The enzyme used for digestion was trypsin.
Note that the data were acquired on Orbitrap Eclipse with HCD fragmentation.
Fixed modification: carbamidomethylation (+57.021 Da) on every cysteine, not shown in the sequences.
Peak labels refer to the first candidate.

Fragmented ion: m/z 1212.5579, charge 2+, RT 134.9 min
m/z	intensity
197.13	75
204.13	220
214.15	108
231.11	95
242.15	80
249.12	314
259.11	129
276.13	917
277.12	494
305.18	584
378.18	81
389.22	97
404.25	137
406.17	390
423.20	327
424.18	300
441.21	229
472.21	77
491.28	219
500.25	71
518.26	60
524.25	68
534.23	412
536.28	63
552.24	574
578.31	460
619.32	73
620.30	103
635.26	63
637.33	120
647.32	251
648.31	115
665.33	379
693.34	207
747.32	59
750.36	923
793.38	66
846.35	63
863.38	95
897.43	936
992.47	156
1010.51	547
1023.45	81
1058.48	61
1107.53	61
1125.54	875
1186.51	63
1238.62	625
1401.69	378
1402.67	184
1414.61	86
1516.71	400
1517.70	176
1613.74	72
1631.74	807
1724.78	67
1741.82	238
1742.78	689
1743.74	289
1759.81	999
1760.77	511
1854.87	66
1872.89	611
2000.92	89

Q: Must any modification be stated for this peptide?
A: No modifications to list.

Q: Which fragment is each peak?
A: 204.13 = y2, 214.15 = internal-QI-CO, 242.15 = internal-QI, 249.12 = a2, 259.11 = b2-H2O, 276.13 = internal-FQ, 277.12 = b2, 305.18 = y3, 389.22 = internal-FQI, 404.25 = y4, 406.17 = b3-H2O, 423.20 = internal-FFQ, 424.18 = b3, 472.21 = internal-IQDD, 491.28 = y5, 524.25 = a4, 534.23 = b4-H2O, 536.28 = internal-FFQI, 552.24 = b4, 578.31 = y6, 637.33 = a5, 647.32 = b5-H2O, 648.31 = b5-NH3, 665.33 = b5, 693.34 = y7, 750.36 = y8, 793.38 = b6, 897.43 = y9, 992.47 = y18-NH3²⁺, 1010.51 = y10, 1023.45 = b8, 1107.53 = y11-H2O, 1125.54 = y11, 1186.51 = b9, 1238.62 = y12, 1401.69 = y13, 1414.61 = b11, 1516.71 = y14, 1613.74 = y15-H2O, 1631.74 = y15, 1742.78 = y16-NH3, 1759.81 = y16, 1854.87 = y17-H2O, 1872.89 = y17, 2000.92 = y18

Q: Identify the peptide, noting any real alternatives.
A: EFFQIQDDYLDLFGDSSVTGK
Match confidence: 99%
Lower-ranked matches: n/a